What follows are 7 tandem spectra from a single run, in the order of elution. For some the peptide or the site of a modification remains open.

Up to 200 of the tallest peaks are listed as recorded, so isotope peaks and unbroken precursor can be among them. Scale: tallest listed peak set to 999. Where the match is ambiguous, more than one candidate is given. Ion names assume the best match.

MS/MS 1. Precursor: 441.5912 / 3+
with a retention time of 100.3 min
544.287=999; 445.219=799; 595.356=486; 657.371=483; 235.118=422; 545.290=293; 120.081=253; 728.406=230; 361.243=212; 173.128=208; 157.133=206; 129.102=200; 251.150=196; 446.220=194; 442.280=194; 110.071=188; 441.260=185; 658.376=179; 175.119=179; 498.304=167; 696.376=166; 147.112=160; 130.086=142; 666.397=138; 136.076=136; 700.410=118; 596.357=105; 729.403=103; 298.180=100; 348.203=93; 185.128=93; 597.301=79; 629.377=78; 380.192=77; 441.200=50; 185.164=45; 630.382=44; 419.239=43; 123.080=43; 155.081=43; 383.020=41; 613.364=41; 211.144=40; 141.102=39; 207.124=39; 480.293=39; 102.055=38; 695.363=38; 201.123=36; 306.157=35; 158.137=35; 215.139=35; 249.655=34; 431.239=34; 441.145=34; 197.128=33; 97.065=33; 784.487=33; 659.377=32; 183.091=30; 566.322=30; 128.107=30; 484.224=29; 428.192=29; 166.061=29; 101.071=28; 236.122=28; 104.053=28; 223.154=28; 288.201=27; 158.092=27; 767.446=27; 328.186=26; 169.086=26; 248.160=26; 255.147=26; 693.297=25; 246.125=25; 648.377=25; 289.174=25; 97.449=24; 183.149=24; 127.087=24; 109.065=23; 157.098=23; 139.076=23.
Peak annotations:
m/z 110.07: H immonium
m/z 120.08: F immonium
m/z 129.10: y1-H2O
m/z 130.09: y1-NH3
m/z 147.11: y1
m/z 157.13: int(LA-CO)
m/z 158.14: int(LA-CO)+i
m/z 185.13: int(LA)
m/z 197.13: int(LT-H2O)
m/z 207.12: int(PH-CO)
m/z 215.14: int(LT)
m/z 223.15: int(HL-CO)
m/z 235.12: int(PH)
m/z 236.12: int(PH)+i
m/z 248.16: y2
m/z 249.66: y4^2
m/z 251.15: int(HL)
m/z 289.17: y5-H2O^2
m/z 298.18: y5^2
m/z 306.16: int(APH)
m/z 328.19: int(DVL)
m/z 348.20: int(PHL)
m/z 361.24: y3
m/z 419.24: int(LAPH)
m/z 428.19: b3-NH3
m/z 445.22: b3
m/z 446.22: b3+i
m/z 480.29: y4-H2O
m/z 498.30: y4
m/z 544.29: b4
m/z 545.29: b4+i
m/z 595.36: y5
m/z 596.36: y5+i
m/z 629.38: a5
m/z 630.38: a5+i
m/z 648.38: y6-H2O
m/z 657.37: b5
m/z 658.38: b5+i
m/z 659.38: b5+2i
m/z 666.40: y6
m/z 700.41: a6
m/z 728.41: b6
m/z 729.40: b6+i
Leading candidate: (+26.02)-RFDVLAPHLTK 80%
Neutral mass: 1321.752 Da

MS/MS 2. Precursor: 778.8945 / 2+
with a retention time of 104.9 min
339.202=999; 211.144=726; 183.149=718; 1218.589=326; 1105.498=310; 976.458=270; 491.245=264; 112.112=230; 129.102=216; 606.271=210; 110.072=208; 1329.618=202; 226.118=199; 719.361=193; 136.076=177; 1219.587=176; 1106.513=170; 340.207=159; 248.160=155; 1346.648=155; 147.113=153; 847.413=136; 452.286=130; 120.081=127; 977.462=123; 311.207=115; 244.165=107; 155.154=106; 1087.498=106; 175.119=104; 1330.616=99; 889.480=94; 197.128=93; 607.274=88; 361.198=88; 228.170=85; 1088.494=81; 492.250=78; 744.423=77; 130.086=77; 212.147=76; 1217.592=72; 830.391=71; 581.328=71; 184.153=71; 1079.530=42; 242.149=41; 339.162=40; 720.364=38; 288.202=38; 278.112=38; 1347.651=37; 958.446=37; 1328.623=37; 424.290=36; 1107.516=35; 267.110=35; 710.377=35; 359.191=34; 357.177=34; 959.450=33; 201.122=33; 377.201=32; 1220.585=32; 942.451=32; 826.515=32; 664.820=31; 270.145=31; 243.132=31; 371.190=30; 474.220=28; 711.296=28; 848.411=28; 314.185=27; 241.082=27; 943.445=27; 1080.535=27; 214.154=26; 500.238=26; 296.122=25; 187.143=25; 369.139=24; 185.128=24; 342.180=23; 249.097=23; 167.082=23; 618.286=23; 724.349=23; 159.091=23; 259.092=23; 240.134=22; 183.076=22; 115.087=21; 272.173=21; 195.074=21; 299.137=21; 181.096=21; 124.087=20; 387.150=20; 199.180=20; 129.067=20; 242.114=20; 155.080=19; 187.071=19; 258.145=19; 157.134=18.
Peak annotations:
m/z 112.11: a1
m/z 129.10: y1-H2O
m/z 130.09: y1-NH3
m/z 147.11: y1
m/z 183.15: a2
m/z 184.15: a2+i
m/z 211.14: b2
m/z 212.15: b2+i
m/z 214.15: int(QL-CO)
m/z 241.08: int(EE-H2O)
m/z 242.15: int(QL)
m/z 243.13: int(LE)
m/z 248.16: y2
m/z 259.09: int(EE)
m/z 311.21: a3
m/z 339.20: b3
m/z 340.21: b3+i
m/z 357.18: int(QLD)
m/z 359.19: y3-H2O
m/z 369.14: int(EEQ-H2O)
m/z 371.19: int(QLE)
m/z 377.20: y3
m/z 387.15: int(EEQ)
m/z 424.29: a4
m/z 452.29: b4
m/z 474.22: y4-NH3
m/z 491.25: y4
m/z 492.25: y4+i
m/z 500.24: int(QLEE)
m/z 581.33: b5
m/z 606.27: y5
m/z 607.27: y5+i
m/z 664.82: y11-H2O^2
m/z 710.38: b6
m/z 719.36: y6
m/z 720.36: y6+i
m/z 830.39: y7-NH3
m/z 847.41: y7
m/z 848.41: y7+i
m/z 958.45: y8-H2O
m/z 959.45: y8-H2O+i
m/z 976.46: y8
m/z 977.46: y8+i
m/z 1087.50: y9-H2O
m/z 1088.49: y9-H2O+i
m/z 1105.50: y9
m/z 1218.59: y10
m/z 1219.59: y10+i
m/z 1220.59: y10+2i
m/z 1328.62: y11-H2O
m/z 1329.62: y11-NH3
m/z 1330.62: y11-NH3+i
m/z 1346.65: y11
m/z 1347.65: y11+i
Leading candidate: (+26.02)-IAQLEEQLDNETK 90%
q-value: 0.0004; Neutral mass: 1555.774 Da

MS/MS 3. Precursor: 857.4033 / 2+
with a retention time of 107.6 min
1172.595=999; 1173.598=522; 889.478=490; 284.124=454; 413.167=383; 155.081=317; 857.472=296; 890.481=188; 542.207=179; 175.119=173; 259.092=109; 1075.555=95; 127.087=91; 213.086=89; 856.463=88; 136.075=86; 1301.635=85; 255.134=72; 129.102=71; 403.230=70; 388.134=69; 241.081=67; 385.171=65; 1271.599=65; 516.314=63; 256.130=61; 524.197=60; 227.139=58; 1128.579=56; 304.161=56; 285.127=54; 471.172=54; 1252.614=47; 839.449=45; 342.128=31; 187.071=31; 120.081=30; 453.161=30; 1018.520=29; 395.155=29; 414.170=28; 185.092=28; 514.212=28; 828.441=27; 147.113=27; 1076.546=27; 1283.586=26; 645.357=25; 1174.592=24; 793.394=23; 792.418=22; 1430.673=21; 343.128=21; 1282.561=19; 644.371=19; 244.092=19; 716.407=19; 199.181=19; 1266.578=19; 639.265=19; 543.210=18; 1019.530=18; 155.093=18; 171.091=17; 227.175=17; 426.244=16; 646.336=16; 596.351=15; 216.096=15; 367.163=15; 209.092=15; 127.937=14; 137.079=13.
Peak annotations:
m/z 120.08: F immonium
m/z 127.09: a2
m/z 155.08: b2
m/z 175.12: y1
m/z 187.07: int(GE)
m/z 241.08: int(EE-H2O)
m/z 256.13: a3
m/z 259.09: int(EE)
m/z 284.12: b3
m/z 285.13: b3+i
m/z 304.16: y2
m/z 385.17: a4
m/z 388.13: int(EEE)
m/z 395.16: b4-H2O
m/z 403.23: y3
m/z 413.17: b4
m/z 414.17: b4+i
m/z 514.21: a5
m/z 516.31: y4
m/z 524.20: b5-H2O
m/z 542.21: b5
m/z 543.21: b5+i
m/z 639.27: b6
m/z 645.36: y5
m/z 792.42: y6
m/z 889.48: y7
m/z 890.48: y7+i
m/z 1018.52: y8
m/z 1019.53: y8+i
m/z 1172.60: y10
m/z 1173.60: y10+i
m/z 1174.59: y10+2i
m/z 1301.64: y11
m/z 1430.67: y12
Leading candidate: (+26.02)-AGEEEPGEPFEIVER 85%
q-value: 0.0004; Neutral mass: 1712.792 Da

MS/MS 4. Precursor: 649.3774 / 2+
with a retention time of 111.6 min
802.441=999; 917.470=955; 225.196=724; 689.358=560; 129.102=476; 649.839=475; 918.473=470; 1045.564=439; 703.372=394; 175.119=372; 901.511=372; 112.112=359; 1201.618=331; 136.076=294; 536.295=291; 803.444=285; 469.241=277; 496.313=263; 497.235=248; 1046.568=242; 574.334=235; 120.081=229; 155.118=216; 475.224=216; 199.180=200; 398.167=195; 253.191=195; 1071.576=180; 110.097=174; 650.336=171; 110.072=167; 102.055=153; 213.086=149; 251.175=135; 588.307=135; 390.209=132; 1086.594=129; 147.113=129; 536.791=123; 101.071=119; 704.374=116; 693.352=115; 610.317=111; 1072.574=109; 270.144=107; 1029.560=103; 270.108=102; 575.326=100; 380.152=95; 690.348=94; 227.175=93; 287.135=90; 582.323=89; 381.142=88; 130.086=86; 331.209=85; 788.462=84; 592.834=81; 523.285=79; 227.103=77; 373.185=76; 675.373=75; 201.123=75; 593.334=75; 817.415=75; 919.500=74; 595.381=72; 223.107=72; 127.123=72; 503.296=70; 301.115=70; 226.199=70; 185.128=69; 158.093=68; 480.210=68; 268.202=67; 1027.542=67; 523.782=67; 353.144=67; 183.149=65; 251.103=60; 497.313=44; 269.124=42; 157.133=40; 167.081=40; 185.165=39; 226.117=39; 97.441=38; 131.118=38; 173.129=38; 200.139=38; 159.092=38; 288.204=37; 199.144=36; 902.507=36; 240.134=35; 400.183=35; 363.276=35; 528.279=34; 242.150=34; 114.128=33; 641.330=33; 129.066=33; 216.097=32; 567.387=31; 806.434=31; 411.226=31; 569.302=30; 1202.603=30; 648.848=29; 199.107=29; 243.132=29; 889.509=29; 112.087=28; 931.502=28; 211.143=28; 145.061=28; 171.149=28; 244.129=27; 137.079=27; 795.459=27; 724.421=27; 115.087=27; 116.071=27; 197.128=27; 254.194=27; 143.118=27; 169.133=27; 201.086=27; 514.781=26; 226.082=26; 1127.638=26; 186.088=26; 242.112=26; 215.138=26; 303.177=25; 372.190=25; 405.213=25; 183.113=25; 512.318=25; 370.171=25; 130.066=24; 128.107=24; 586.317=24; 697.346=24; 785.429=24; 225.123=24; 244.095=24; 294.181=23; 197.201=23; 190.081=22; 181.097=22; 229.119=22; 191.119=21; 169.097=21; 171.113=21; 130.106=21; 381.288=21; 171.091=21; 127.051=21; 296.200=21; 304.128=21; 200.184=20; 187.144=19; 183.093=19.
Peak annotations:
m/z 101.07: Q immonium
m/z 102.06: E immonium
m/z 112.09: R-NH3 immonium
m/z 112.11: a1
m/z 158.09: y1-NH3
m/z 175.12: y1
m/z 225.20: a2
m/z 226.20: a2+i
m/z 253.19: b2
m/z 254.19: b2+i
m/z 303.18: y2
m/z 363.28: b3-H2O
m/z 373.19: y3-NH3
m/z 381.29: b3
m/z 390.21: y3
m/z 496.31: b4
m/z 497.31: b4+i
m/z 503.30: y4
m/z 523.29: y9^2
m/z 523.78: y9^2+i
m/z 567.39: a5
m/z 574.33: y5
m/z 595.38: b5
m/z 703.37: y6
m/z 704.37: y6+i
m/z 724.42: b6
m/z 795.46: b7
m/z 802.44: y7
m/z 803.44: y7+i
m/z 917.47: y8
m/z 918.47: y8+i
m/z 1045.56: y9
m/z 1046.57: y9+i
Leading candidate: (+26.02)-LLKDVEALSQR 35%
Neutral mass: 1296.740 Da

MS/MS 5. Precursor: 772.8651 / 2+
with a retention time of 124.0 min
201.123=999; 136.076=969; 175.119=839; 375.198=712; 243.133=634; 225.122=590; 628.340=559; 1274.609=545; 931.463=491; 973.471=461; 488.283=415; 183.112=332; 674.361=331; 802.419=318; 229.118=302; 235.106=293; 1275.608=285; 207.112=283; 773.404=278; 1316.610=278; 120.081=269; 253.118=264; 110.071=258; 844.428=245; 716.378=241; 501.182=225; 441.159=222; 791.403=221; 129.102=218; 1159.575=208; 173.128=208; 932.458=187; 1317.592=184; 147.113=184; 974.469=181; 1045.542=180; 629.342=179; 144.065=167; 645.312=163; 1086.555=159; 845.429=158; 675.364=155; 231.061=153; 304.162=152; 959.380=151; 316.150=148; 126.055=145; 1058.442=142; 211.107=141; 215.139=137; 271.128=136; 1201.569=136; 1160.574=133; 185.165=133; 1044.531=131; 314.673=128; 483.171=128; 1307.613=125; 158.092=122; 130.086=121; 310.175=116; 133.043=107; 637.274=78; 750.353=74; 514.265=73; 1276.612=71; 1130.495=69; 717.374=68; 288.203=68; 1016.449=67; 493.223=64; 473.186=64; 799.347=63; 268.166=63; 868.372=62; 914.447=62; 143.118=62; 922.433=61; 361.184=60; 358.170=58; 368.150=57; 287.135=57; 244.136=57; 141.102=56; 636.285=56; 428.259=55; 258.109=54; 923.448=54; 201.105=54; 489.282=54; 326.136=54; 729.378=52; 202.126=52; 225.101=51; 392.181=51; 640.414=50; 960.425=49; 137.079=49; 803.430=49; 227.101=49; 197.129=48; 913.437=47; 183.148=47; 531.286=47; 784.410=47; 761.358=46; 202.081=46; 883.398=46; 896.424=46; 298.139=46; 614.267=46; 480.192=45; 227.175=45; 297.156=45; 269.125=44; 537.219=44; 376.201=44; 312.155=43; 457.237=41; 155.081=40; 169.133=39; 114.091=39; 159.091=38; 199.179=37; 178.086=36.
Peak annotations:
m/z 144.07: a1
m/z 158.09: y1-NH3
m/z 159.09: W immonium
m/z 175.12: y1
m/z 243.13: a2
m/z 244.14: a2+i
m/z 253.12: b2-H2O
m/z 271.13: b2
m/z 287.14: y2-NH3
m/z 304.16: y2
m/z 358.17: y3-NH3
m/z 375.20: y3
m/z 376.20: y3+i
m/z 473.19: a4
m/z 483.17: b4-H2O
m/z 488.28: y4
m/z 489.28: y4+i
m/z 501.18: b4
m/z 514.27: y8-NH3^2
m/z 614.27: b5
m/z 674.36: y5
m/z 675.36: y5+i
m/z 784.41: y6-H2O
m/z 802.42: y6
m/z 803.43: y6+i
m/z 931.46: y7
m/z 1159.58: y9
m/z 1160.57: y9+i
m/z 1274.61: y10
m/z 1275.61: y10+i
m/z 1276.61: y10+2i
Leading candidate: (+42.01)-EVDDLEQWIAER 25%
Neutral mass: 1543.716 Da

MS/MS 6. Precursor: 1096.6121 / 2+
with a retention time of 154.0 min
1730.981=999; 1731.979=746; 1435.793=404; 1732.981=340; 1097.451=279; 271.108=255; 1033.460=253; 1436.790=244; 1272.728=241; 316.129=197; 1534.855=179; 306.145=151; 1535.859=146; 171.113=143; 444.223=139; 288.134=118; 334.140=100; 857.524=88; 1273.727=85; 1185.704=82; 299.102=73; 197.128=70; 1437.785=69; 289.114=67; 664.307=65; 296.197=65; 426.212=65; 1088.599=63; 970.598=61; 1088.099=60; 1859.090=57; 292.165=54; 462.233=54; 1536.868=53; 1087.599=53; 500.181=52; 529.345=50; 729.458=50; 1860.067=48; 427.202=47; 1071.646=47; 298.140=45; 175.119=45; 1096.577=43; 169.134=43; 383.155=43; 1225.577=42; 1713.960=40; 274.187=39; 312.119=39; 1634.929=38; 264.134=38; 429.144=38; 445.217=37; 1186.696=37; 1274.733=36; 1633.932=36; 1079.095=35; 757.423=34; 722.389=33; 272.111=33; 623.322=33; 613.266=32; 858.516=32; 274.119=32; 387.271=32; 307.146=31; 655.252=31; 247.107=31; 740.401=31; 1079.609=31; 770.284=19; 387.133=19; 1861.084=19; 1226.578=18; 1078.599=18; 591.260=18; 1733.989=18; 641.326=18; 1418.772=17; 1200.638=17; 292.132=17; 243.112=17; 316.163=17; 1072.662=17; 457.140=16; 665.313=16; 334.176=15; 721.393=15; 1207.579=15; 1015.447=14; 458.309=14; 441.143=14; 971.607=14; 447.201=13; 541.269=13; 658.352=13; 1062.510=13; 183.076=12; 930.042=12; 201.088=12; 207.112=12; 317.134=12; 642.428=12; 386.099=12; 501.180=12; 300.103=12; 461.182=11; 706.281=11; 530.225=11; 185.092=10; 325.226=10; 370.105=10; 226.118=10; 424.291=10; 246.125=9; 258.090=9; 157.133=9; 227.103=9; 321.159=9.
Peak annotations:
m/z 169.13: int(PV-CO)
m/z 175.12: y1
m/z 197.13: int(PV)
m/z 274.19: y2
m/z 292.17: int(YK)
m/z 296.20: int(PVV)
m/z 306.15: a2
m/z 307.15: a2+i
m/z 316.13: b2-H2O
m/z 317.13: b2-H2O+i
m/z 325.23: int(KPV)
m/z 334.14: b2
m/z 387.27: y3
m/z 424.29: int(KPVV)
m/z 444.22: b3-H2O
m/z 458.31: y4
m/z 462.23: b3
m/z 529.35: y5
m/z 641.33: b5-NH3
m/z 642.43: y6
m/z 658.35: b5
m/z 729.46: y7
m/z 740.40: b6-NH3
m/z 757.42: b6
m/z 857.52: y8
m/z 930.04: y17^2
m/z 970.60: y9
m/z 971.61: y9+i
m/z 1071.65: y10
m/z 1087.60: prec-H2O^2
m/z 1088.10: prec-H2O^2+i
m/z 1088.60: prec-H2O^2+2i
m/z 1185.70: y11
m/z 1272.73: y12
m/z 1273.73: y12+i
m/z 1274.73: y12+2i
m/z 1418.77: y13-NH3
m/z 1435.79: y13
m/z 1436.79: y13+i
m/z 1437.79: y13+2i
m/z 1534.86: y14
m/z 1535.86: y14+i
m/z 1536.87: y14+2i
m/z 1633.93: y15
m/z 1634.93: y15+i
m/z 1713.96: y16-NH3
m/z 1730.98: y16
m/z 1731.98: y16+i
m/z 1732.98: y16+2i
m/z 1733.99: y16+3i
m/z 1859.09: y17
Leading candidate: (+42.01)-QYKPVVYSNTIQSLAAIVR 75%
Neutral mass: 2191.210 Da

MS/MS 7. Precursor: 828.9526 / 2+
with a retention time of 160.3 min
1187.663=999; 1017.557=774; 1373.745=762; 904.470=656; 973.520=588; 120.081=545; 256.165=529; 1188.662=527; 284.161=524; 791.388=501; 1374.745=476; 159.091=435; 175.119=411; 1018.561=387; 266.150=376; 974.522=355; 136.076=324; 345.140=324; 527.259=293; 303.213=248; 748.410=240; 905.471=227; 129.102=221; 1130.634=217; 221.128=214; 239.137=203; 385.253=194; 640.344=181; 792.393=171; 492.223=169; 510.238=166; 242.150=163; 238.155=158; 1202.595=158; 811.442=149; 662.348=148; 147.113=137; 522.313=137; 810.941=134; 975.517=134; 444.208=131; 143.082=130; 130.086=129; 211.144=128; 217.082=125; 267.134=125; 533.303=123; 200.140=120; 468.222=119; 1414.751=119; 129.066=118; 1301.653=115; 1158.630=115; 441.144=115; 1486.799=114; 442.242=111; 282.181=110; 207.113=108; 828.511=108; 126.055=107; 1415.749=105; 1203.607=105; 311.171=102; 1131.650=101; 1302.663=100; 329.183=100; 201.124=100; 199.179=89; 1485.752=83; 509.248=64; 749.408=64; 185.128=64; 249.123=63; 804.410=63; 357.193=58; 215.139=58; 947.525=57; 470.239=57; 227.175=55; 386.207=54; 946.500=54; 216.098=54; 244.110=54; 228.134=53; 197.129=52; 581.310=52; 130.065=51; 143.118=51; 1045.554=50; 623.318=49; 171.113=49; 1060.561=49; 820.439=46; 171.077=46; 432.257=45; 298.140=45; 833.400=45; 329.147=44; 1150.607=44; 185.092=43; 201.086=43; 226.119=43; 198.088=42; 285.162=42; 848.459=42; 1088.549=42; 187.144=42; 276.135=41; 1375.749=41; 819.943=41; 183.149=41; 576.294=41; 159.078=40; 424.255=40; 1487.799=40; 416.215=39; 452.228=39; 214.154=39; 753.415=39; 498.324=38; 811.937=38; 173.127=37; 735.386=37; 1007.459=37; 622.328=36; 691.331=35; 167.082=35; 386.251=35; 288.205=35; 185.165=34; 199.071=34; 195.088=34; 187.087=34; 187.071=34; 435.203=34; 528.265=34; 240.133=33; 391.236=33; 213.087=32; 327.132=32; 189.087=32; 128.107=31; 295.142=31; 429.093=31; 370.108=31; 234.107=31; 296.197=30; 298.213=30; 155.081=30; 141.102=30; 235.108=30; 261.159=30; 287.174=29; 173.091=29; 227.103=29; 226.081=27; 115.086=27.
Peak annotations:
m/z 143.08: a1
m/z 143.12: int(GL-CO)
m/z 159.09: W immonium
m/z 171.08: b1
m/z 171.11: int(GL)
m/z 175.12: y1
m/z 199.18: int(LL-CO)
m/z 227.18: int(LL)
m/z 244.11: int(WG)
m/z 256.17: a2
m/z 266.15: b2-H2O
m/z 267.13: b2-NH3
m/z 284.16: b2
m/z 285.16: b2+i
m/z 303.21: y2
m/z 357.19: int(LWG)
m/z 432.26: y3
m/z 442.24: a3
m/z 452.23: b3-H2O
m/z 470.24: b3
m/z 509.25: b4-H2O
m/z 510.24: b4-NH3
m/z 527.26: b4
m/z 528.27: b4+i
m/z 533.30: y4
m/z 622.33: b5-H2O
m/z 623.32: b5-NH3
m/z 640.34: b5
m/z 662.35: y5
m/z 791.39: y6
m/z 792.39: y6+i
m/z 819.94: prec-H2O^2
m/z 820.44: prec-NH3^2
m/z 904.47: y7
m/z 905.47: y7+i
m/z 1017.56: y8
m/z 1018.56: y8+i
m/z 1130.63: y9
m/z 1187.66: y10
m/z 1188.66: y10+i
m/z 1373.75: y11
m/z 1374.75: y11+i
m/z 1375.75: y11+2i
Leading candidate: (+42.01)-QLWGLLIEETEKR 80%
Neutral mass: 1655.891 Da

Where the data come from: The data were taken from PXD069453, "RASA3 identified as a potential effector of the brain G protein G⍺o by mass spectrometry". Sample from Mus musculus. Whole brain lysate pretreated with GDP or GTPγS; anti-Gαo or control IgG crosslinked-bead IP; short SDS-PAGE gel plug, in-gel trypsin digestion; nanoACQUITY UPLC C18, Q Exactive Plus DDA HCD. Sample conditions: material: whole brain lysate immunoprecipitate; treatment: anti-Gαo IP, GDP; dose: 100 µM nucleotide; extract: gel plug in-gel tryptic digest. The digestion used trypsin. Measurements were performed with Q Exactive Plus as the instrument.